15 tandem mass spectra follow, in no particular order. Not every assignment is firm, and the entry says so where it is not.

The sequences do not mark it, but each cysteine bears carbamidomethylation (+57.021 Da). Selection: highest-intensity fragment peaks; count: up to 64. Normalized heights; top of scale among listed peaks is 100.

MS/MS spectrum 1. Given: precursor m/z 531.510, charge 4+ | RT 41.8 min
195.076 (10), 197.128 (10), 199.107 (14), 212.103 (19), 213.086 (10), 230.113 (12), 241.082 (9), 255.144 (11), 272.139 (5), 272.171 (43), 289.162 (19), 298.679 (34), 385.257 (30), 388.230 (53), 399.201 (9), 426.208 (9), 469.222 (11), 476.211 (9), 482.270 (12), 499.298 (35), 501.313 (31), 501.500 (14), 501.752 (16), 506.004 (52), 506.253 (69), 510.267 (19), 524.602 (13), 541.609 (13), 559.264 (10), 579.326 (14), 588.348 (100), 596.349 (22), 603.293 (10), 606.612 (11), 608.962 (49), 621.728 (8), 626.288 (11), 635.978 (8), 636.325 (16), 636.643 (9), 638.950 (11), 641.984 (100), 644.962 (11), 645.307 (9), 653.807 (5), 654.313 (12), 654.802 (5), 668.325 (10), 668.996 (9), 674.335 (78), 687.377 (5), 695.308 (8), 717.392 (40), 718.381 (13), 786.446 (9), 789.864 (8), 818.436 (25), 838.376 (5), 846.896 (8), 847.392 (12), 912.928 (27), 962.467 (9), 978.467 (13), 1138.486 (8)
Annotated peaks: 588.348 y5, 641.984 y16(3+), 674.335 y17(3+), 506.253 y17(4+)+i, 388.230 y3, 506.004 y17(4+), 608.962 y15(3+), 717.392 y6, 501.313 y4, 912.928 y15(2+), 818.436 y7, 289.162 y2, 199.107 b2, 978.467 y8, 541.609 y13(3+), 469.222 b12(3+), 197.128 PV internal, 962.467 y16(2+), 1138.486 y9, 272.139 y2-NH3
Top candidate: TPVSDRVTKCCTESLVNR via the M+1 peak, probability 0.90
Matched intensity: 56%; Order not fixed by the main ion series: S4-D5, R6-K9, N17-R18

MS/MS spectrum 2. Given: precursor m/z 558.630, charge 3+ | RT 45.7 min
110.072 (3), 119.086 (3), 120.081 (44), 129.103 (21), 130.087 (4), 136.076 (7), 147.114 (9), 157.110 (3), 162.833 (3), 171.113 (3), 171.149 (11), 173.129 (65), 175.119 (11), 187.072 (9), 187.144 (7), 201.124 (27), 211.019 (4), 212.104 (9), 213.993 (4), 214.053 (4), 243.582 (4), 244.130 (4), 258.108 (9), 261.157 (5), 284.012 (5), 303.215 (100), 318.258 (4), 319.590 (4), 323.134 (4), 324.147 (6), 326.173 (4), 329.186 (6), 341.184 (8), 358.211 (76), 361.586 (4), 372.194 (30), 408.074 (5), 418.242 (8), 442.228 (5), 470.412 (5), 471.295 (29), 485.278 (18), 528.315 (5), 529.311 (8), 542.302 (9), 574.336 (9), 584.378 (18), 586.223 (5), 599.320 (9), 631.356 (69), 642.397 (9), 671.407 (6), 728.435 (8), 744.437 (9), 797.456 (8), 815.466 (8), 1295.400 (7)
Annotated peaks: 358.211 y3, 173.129 a2, 471.295 y4, 201.124 b2, 129.103 y1-H2O, 584.378 y5, 147.114 y1, 341.184 y3-NH3, 815.466 y8, 728.435 y7, 797.456 y8-H2O, 329.186 b3, 671.407 y6, 261.157 y2, 244.130 y2-NH3, 130.087 y1-NH3
Top candidate: SIQETLGESGSLLPNK via the M+1 peak, probability 0.90
Matched intensity: 39%; Order not fixed by the main ion series: S1-I2, E4-E8

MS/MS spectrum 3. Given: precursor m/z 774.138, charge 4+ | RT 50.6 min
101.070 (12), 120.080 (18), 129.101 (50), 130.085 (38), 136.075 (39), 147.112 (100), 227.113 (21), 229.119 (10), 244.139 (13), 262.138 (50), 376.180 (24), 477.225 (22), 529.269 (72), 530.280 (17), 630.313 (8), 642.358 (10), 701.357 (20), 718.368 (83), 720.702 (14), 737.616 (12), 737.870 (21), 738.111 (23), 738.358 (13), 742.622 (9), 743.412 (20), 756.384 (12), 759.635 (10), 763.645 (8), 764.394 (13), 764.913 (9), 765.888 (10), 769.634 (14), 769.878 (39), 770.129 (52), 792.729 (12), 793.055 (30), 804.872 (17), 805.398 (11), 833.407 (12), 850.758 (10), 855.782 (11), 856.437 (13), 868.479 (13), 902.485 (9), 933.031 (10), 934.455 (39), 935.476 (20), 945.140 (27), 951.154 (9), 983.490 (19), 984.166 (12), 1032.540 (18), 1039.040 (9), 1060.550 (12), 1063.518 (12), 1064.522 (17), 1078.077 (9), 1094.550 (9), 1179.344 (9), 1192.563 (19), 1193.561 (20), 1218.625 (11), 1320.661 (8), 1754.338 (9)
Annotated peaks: 147.112 y1, 718.368 y6, 529.269 b5, 770.129 prec-NH3(4+)+i, 262.138 y2, 129.101 y1-H2O, 934.455 b8, 136.075 immonium Y, 769.878 prec-NH3(4+), 130.085 y1-NH3, 376.180 y3, 477.225 y4, 227.113 b2-NH3, 701.357 y6-NH3, 743.412 y12(2+), 1193.561 b10+i, 1192.563 b10, 804.872 b13(2+), 769.634 prec-H2O(4+), 720.702 y17(3+), 244.139 b2, 1063.518 b9, 833.407 y7, 792.729 b19(3+), 101.070 immonium Q, 642.358 b6, 229.119 DL internal
Top candidate: SRLGDLYEEEMRELRRQVDQLTNDK, probability 0.99
Matched intensity: 63%; Order not fixed by the main ion series: S1-R2, L3-D5, Y7-E8, M11-E13, L14-V18, Q20-L21

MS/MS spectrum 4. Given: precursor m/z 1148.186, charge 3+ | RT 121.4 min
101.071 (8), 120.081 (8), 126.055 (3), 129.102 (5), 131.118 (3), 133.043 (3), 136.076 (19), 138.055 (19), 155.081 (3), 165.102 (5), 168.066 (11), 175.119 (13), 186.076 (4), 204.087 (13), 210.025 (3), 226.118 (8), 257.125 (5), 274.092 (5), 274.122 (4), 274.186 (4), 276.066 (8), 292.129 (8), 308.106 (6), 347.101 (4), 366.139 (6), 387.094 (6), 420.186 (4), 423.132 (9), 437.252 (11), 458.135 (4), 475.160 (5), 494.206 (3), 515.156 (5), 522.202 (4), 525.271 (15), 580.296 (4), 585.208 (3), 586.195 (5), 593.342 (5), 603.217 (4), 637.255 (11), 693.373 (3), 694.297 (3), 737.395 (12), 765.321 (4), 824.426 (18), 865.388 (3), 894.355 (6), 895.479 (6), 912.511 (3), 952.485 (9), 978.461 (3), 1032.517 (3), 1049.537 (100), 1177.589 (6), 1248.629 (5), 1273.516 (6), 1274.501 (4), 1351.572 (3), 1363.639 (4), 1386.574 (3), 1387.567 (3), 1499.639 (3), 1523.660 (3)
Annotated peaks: 1049.537 y11, 136.076 immonium Y, 824.426 y8, 525.271 y11(2+), 175.119 y1, 737.395 y7, 637.255 b10(2+), 437.252 y3, 423.132 b3, 952.485 y10, 226.118 QP internal, 101.071 immonium Q, 276.066 CD internal, 120.081 immonium F, 292.129 YQ internal, 308.106 b2, 1273.516 b10, 1177.589 y12, 894.355 b7, 475.160 QCDA internal, 593.342 y5, 1248.629 y13, 257.125 QQ internal, 347.101 CDA internal, 274.186 y2, 522.202 b4, 580.296 y12-H2O(2+), 420.186 YQQ internal, 765.321 b6, 1387.567 b11+i, 155.081 PG internal, 133.043 immonium C(cam), 1386.574 b11, 1032.517 y11-NH3, 494.206 a4
Top candidate: FCDVKDETYDLLYQQCDAQPGASGSGVYVR via the M+1 peak, probability 0.90
Matched intensity: 70%; Order not fixed by the main ion series: F1-C2, K5-D6, T8-D10, L12-D17, G21-A22, G24-S25, G26-V27

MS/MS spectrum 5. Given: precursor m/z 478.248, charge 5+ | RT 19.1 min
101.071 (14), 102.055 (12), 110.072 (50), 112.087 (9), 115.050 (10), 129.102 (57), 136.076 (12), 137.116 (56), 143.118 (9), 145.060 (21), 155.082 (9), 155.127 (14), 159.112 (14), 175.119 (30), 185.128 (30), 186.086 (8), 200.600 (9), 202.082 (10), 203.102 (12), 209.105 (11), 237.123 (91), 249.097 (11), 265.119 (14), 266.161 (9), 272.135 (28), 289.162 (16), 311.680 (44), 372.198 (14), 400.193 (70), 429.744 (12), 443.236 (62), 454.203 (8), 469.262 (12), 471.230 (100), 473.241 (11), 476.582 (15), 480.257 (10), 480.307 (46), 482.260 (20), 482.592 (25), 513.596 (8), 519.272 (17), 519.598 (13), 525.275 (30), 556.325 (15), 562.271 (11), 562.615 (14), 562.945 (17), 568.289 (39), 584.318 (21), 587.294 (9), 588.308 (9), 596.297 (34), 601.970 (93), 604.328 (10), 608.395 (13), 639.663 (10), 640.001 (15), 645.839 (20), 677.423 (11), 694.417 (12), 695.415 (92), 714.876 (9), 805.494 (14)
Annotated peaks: 471.230 b4, 601.970 y14(3+), 400.193 b3, 443.236 a4, 110.072 immonium H, 568.289 y13(3+), 175.119 y1, 525.275 y12(3+), 272.135 b2, 482.592 y11(3+)+i, 584.318 b5, 482.260 y11(3+), 645.839 y10-NH3(2+), 640.001 y15(3+)+i, 556.325 y4-NH3, 101.071 immonium Q, 372.198 a3, 102.055 immonium E, 639.663 y15(3+), 200.600 b3(2+), 112.087 immonium R-NH3, 454.203 b4-NH3
Top candidate: RDQALTEEHARQQHNERLR, probability 0.90
Matched intensity: 45%; Order not fixed by the main ion series: R1-D2, H9-L18

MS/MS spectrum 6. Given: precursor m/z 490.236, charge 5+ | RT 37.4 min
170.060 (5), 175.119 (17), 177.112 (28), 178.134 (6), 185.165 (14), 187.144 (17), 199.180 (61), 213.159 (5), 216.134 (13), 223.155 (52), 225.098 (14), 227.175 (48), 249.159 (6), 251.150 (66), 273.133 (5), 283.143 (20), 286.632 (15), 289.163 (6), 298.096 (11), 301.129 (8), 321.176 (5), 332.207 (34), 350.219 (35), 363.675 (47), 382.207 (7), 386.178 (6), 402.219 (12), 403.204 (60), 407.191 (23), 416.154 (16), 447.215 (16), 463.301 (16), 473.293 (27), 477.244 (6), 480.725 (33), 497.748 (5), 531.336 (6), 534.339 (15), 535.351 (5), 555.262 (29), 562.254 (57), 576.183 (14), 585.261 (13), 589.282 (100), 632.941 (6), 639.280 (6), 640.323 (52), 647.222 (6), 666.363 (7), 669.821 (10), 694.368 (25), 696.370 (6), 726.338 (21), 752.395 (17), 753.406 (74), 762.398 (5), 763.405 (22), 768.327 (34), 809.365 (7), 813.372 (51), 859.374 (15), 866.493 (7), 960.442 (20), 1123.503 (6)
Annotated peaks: 589.282 y4, 251.150 b2, 403.204 y3, 562.254 y8(2+), 223.155 a2, 813.372 y6, 363.675 y5(2+), 350.219 b3, 332.207 b3-H2O, 480.725 y7(2+), 555.262 b9(2+), 694.368 b6, 407.191 y6(2+), 726.338 y5, 960.442 y7, 175.119 y1, 463.301 b4, 416.154 HYD internal, 286.632 y4-NH3(2+), 534.339 b5, 225.098 SH internal, 185.165 LV-CO internal, 576.183 CHYD internal, 585.261 y13(3+), 216.134 SK internal, 298.096 CH internal, 669.821 y10(2+), 301.129 HY internal, 386.178 y3-NH3, 1123.503 y8, 289.163 y2, 497.748 b8(2+), 273.133 HY-CO internal, 213.159 LV internal
Top candidate: HLVLACHYDSKYFSHWNNR, probability 0.99
Matched intensity: 61%; Order not fixed by the main ion series: H1-L2, H7-Y8, S10-K11

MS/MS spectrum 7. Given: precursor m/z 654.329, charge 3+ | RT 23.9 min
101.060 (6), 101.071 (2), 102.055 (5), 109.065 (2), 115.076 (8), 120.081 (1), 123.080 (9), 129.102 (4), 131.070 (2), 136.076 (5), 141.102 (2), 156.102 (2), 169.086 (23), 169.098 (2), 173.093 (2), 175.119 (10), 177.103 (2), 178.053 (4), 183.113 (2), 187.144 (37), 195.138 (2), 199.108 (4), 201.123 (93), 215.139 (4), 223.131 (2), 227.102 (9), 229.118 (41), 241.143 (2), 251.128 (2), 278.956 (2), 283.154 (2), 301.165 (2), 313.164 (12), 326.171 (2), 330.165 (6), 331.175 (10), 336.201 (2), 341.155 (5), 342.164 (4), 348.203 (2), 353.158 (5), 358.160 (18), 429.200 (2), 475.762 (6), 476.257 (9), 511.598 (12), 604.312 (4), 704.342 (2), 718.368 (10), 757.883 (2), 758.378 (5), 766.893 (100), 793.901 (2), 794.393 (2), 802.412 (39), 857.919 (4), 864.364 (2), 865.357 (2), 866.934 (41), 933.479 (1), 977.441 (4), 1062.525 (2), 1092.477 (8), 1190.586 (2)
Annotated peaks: 766.893 y12(2+), 201.123 a2, 229.118 b2, 866.934 y14(2+), 802.412 y13(2+), 358.160 b3, 175.119 y1, 718.368 y11(2+), 227.102 PE internal, 330.165 a3, 475.762 y7(2+), 758.378 y12-NH3(2+), 102.055 immonium E, 136.076 immonium Y, 199.108 PE-CO internal, 604.312 y9(2+), 1062.525 y8-NH3, 326.171 PEV internal, 101.071 immonium Q, 141.102 AP-CO internal, 429.200 b4, 1190.586 y9-NH3, 169.098 AP internal, 757.883 y12-H2O(2+), 793.901 y13-NH3(2+)
Top candidate: DLEAPEVQESYRQQLR, probability 0.90
Matched intensity: 66%; Order not fixed by the main ion series: D1-L2, E6-V7, Q8-E9, S10-L15

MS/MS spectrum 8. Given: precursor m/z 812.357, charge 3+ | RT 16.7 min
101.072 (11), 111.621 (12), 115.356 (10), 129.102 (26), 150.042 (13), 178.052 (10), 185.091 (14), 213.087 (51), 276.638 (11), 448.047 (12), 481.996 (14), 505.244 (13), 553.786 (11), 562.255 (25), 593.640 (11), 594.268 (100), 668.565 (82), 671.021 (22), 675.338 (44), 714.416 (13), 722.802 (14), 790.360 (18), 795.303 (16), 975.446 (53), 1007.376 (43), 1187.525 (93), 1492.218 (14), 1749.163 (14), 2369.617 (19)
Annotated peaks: 594.268 y11(2+), 1187.525 y11, 975.446 y9, 213.087 PD internal, 675.338 y6, 1007.376 b9, 562.255 y5, 790.360 y7, 795.303 b7, 185.091 PD-CO internal, 505.244 y4, 101.072 immonium Q
Top candidate: AKSTCSCPDLQPN(deam)GQDLGENSR, probability 0.90
Matched intensity: 61%; Order not fixed by the main ion series: A1-C7, P8-D9, L10-Q11, P12-N13, G14-Q15, E19-R22

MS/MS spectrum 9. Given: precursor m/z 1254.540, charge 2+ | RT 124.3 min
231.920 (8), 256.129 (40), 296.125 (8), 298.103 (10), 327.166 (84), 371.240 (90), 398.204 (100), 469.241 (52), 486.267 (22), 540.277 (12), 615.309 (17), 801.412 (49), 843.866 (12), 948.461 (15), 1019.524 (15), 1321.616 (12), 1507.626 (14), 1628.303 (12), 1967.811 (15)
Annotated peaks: 371.240 y3, 469.241 y4-NH3, 801.412 y7, 486.267 y4, 615.309 y5, 1019.524 y9, 1967.811 y18, 948.461 y8
Top candidate: (carb)-AAAAAAAGDSDSWDADAFSVEDPVR, probability 0.90
Matched intensity: 47%; Order not fixed by the main ion series: A1-A7, G8-D16, S19-V20, P23-R25

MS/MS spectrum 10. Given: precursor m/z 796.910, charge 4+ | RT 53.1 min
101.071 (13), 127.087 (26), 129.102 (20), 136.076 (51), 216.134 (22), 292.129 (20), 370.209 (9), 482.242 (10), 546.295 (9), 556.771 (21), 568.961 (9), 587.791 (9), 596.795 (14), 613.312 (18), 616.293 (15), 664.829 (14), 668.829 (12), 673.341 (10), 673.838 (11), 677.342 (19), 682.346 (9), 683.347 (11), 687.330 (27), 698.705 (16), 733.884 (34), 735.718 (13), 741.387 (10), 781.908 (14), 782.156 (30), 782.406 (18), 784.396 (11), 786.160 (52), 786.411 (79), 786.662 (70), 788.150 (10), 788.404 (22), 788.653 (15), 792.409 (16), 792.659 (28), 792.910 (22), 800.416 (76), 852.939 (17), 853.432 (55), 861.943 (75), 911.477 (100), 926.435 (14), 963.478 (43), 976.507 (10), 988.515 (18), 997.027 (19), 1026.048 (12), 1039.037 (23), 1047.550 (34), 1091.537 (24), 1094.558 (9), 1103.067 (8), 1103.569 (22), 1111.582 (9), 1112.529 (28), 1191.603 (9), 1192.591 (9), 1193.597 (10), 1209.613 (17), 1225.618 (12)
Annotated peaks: 911.477 y16(2+), 800.416 b8, 861.943 y15(2+), 853.432 y15-NH3(2+), 136.076 immonium Y, 963.478 b9, 1047.550 y18(2+), 733.884 y13(2+), 792.659 prec-NH3(4+), 1112.529 y10, 687.330 b7, 1091.537 b10, 1039.037 y18-NH3(2+), 792.910 prec-NH3(4+)+i, 216.134 b2, 1103.569 y19-NH3(2+)+i, 556.771 y10(2+), 129.102 y1-H2O, 292.129 YQ internal, 677.342 y12(2+), 997.027 y17(2+), 988.515 y17-NH3(2+), 613.312 y11(2+), 782.406 b8-H2O, 852.939 y15-H2O(2+), 792.409 prec-H2O(4+), 698.705 y18(3+), 616.293 b6, 596.795 b11(2+), 926.435 y8, 101.071 immonium Q, 1225.618 y11, 668.829 y12-NH3(2+), 673.838 b12-NH3(2+), 683.347 y6, 741.387 y19(3+), 673.341 b12-H2O(2+), 1193.597 b11+i, 482.242 b9(2+), 1192.591 b11, 587.791 b11-H2O(2+), 682.346 b12(2+), 1111.582 y19(2+), 370.209 QQL internal, 1103.067 y19-NH3(2+)
Top candidate: SKAEAEALYQTK(carb)VQQLQISVDQHGDNLK, probability 0.99
Matched intensity: 71%; Order not fixed by the main ion series: S1-K2, A3-E6, S19-V20, D21-Q22, H23-K28

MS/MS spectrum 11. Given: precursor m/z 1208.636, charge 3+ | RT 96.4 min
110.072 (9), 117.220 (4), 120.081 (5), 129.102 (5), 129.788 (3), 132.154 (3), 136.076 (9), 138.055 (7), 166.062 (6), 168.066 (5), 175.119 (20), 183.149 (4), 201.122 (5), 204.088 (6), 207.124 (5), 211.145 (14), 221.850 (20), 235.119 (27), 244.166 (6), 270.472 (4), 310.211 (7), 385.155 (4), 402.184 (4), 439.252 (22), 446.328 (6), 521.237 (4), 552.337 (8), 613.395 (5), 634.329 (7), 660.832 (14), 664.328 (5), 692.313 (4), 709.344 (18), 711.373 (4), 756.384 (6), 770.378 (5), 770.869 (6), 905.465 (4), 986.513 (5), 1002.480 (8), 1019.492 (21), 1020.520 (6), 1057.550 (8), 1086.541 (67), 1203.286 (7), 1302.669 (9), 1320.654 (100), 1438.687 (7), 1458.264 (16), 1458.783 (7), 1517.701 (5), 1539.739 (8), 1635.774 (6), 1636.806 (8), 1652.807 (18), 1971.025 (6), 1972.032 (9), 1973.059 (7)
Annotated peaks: 1320.654 y12, 1086.541 y10, 235.119 HP internal, 439.252 PLVE internal, 1019.492 b9, 175.119 y1, 1652.807 b14, 709.344 b6, 660.832 y12(2+), 211.145 IP internal, 1972.032 y18+i, 110.072 immonium H, 136.076 immonium Y, 1302.669 y23(2+), 1002.480 b9-NH3, 552.337 PLVEL internal, 1539.739 b13, 310.211 PLV internal, 1971.025 y18, 1635.774 b14-NH3, 201.122 TV internal, 207.124 HP-CO internal, 770.378 b13(2+), 692.313 b6-NH3, 385.155 b3-NH3, 905.465 b8, 183.149 IP-CO internal, 521.237 PPYY internal, 402.184 b3
Top candidate: QCIVAHPVNPPYYIPLVELVPHPETAPTTVDR via the M+1 peak, probability 0.90
Matched intensity: 70%; Order not fixed by the main ion series: Q1-I3, V4-H6, P7-V8, P10-Y13, P15-V20, P21-H22, P23-D31

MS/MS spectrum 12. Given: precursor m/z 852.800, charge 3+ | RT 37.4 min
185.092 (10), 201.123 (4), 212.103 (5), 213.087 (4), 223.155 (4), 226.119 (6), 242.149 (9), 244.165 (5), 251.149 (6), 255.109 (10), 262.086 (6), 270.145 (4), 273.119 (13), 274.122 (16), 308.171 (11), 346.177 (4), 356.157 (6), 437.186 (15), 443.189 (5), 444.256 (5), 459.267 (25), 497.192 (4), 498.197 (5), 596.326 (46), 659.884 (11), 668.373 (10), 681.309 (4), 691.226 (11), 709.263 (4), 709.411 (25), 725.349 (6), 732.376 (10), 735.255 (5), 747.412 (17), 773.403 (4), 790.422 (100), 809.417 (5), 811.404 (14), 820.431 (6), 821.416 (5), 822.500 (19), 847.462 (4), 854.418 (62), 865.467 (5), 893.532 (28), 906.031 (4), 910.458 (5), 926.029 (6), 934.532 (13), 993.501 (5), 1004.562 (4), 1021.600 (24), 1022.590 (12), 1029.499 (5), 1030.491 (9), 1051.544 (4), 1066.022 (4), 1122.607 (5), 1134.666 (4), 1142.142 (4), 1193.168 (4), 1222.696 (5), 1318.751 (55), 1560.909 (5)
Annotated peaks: 1318.751 y12, 596.326 y5, 893.532 y8, 709.411 y6, 459.267 y4, 1021.600 y9, 822.500 y7, 273.119 b2, 934.532 y17(2+), 659.884 y12(2+), 308.171 LGH internal, 185.092 PS internal, 255.109 b2-H2O, 242.149 IQ internal, 251.149 HL internal, 356.157 b3-H2O, 926.029 y17-NH3(2+), 1560.909 y14, 443.189 b4-H2O, 223.155 HL-CO internal, 1142.142 y21(2+), 906.031 y16(2+), 346.177 a3, 1134.666 y10, 1004.562 y9-NH3, 201.123 SI internal
Top candidate: (carb)-QTTSNLGHLNKPSIQALIHGLNR via the M+1 peak, probability 0.90
Matched intensity: 47%; Order not fixed by the main ion series: Q1-T2, T3-L6, H8-L9, N10-K11, P12-S13, G20-R23

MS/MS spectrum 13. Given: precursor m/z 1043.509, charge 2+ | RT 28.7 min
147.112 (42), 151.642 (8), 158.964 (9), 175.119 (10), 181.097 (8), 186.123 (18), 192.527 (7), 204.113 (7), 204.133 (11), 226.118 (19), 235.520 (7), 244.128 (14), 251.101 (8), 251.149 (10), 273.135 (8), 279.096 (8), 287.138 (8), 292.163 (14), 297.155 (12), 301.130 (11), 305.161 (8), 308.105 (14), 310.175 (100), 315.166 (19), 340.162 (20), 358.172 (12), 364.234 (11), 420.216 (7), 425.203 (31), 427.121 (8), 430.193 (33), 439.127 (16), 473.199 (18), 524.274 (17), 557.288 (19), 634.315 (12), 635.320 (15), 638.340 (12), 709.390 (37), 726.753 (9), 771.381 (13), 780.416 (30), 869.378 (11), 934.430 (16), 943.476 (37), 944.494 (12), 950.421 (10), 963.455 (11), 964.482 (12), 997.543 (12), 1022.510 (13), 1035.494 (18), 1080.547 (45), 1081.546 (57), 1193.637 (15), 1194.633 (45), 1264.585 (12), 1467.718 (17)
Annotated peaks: 310.175 y2, 1081.546 y9+i, 1080.547 y9, 147.112 y1, 943.476 y8, 709.390 y6, 425.203 y3, 780.416 y7, 340.162 b3-H2O, 315.166 KAD internal, 186.123 GK internal, 473.199 b4, 524.274 y4, 1193.637 y10, 308.105 FC internal, 292.163 y2-H2O, 358.172 b3, 964.482 y16(2+), 301.130 HY internal, 364.234 IIH internal, 251.149 IH internal, 251.101 DY-CO internal, 279.096 DY internal, 273.135 HY-CO internal, 287.138 b2
Top candidate: (carb)-DKADFCIIHYAGKVDYK, probability 0.99
Matched intensity: 58%; Order not fixed by the main ion series: F5-I7, G12-K13

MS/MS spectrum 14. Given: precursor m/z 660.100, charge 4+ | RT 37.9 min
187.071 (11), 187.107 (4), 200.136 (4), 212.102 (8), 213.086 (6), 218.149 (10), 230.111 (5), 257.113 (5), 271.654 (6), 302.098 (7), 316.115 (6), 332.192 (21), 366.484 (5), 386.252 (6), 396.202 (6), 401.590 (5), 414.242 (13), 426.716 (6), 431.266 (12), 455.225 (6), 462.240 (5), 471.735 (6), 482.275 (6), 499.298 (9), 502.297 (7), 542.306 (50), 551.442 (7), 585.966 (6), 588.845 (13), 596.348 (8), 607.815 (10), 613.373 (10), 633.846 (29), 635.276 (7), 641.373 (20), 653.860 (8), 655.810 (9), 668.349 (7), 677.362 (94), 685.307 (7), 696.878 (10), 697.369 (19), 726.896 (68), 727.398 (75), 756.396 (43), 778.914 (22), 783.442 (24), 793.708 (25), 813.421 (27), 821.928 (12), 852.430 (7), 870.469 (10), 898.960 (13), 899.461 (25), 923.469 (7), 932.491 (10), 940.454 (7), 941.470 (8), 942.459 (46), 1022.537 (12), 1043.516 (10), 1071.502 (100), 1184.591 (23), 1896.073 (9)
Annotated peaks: 1071.502 b10, 677.362 y14(2+), 727.398 y15(2+)+i, 726.896 y15(2+), 542.306 b5, 942.459 b9, 756.396 b7, 633.846 y13(2+), 813.421 b8, 783.442 y16(2+), 1184.591 b11, 332.192 y3, 641.373 b6, 414.242 b4, 431.266 y4, 187.071 GE internal, 932.491 y19-NH3(2+), 613.373 a6, 218.149 y2, 212.102 PN internal, 302.098 DGE internal, 502.297 y5, 668.349 y14-H2O(2+), 271.654 b5(2+), 316.115 GEE internal, 386.252 a4, 471.735 b9(2+), 187.107 VS internal
Top candidate: RGSIQVDGEELVSGRSPGPNVAVNAK via the M+1 peak, probability 0.90
Matched intensity: 68%; Order not fixed by the main ion series: R1-I4, G14-V21, A25-K26

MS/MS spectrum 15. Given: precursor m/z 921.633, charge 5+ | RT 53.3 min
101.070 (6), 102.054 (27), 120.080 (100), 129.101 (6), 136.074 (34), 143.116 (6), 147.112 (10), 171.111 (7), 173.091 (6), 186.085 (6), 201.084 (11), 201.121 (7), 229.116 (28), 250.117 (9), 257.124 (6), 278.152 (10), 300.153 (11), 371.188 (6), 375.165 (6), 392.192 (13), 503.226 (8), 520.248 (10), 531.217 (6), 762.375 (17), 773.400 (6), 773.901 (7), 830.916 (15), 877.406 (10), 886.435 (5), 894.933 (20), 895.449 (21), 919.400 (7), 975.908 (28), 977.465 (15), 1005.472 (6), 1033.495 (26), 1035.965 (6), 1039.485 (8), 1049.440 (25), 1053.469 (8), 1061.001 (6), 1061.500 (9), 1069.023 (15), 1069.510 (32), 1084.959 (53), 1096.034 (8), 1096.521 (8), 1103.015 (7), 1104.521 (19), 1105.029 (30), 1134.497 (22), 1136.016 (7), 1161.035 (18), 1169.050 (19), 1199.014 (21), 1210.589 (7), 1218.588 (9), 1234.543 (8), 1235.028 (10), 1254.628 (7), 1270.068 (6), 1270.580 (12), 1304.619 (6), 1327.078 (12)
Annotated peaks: 120.080 immonium F, 1084.959 b18(2+), 136.074 immonium Y, 1105.029 y19(2+)+i, 229.116 VE internal, 975.908 b16(2+), 102.054 immonium E, 1033.495 y17(2+), 1049.440 b17(2+), 1134.497 b19(2+), 1199.014 b20(2+), 894.933 y15(2+), 1104.521 y19(2+), 1169.050 y20(2+), 762.375 y6, 830.916 y14(2+), 1069.023 y18(2+), 392.192 y3, 1327.078 b23(2+), 1270.580 b22(2+)+i, 300.153 AVE internal, 201.084 EA internal, 520.248 y4, 147.112 y1, 278.152 y2, 877.406 y7, 1218.588 y21(2+), 1096.034 y19-NH3(2+), 1234.543 b21(2+), 503.226 y4-NH3, 201.121 SL internal, 773.901 y13(2+)+i, 171.111 AV internal, 129.101 y1-H2O, 173.091 EA-CO internal, 375.165 y3-NH3, 1270.068 b22(2+), 773.400 y13(2+), 143.116 AV-CO internal, 186.085 AN internal, 371.188 EIQ internal, 1005.472 y8, 101.070 immonium Q, 257.124 AAN internal, 886.435 y15-NH3(2+)
Top candidate: GTNESLERQMREM(ox)EENFAVEAANYQDTIGRLQDEIQNMK, probability 0.55; alternatively GTNESLERQM(ox)REMEENFAVEAANYQDTIGRLQDEIQNMK, probability 0.35
These differ only in where the modification sits.

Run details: The material is from Homo sapiens. Cleavage enzyme: trypsin. Spectra were acquired by HCD fragmentation.